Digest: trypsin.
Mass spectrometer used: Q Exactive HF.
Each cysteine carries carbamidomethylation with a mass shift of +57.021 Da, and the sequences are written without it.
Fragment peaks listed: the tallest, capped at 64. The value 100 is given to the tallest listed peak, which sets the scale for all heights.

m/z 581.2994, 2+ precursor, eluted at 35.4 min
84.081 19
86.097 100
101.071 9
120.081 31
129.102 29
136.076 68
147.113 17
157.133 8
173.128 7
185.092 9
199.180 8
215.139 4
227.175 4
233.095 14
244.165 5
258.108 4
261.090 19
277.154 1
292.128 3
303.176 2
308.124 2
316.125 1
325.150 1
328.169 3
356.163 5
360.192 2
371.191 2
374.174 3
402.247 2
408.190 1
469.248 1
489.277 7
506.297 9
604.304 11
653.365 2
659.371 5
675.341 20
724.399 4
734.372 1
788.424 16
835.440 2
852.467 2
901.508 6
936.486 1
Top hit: EMILADSVAGR
Certainty: 99%
Other candidates: none found
Modified residues: none | Formula: C48H84N14O17S | Theoretical neutral mass: 1160.5860 Da | Explained intensity: 46% | Stretches of unproven order: E1-M2, A9-R11
Peak annotations: immonium L/I (86.10), int IL-28 (199.18), int IL (227.18), a2 (233.10), b2 (261.09), y3 (303.18), b3-18 (356.16), b3 (374.17), y4 (402.25), b4-18 (469.25), y5 (489.28), y6 (604.30), y7 (675.34), y8 (788.42), y9 (901.51)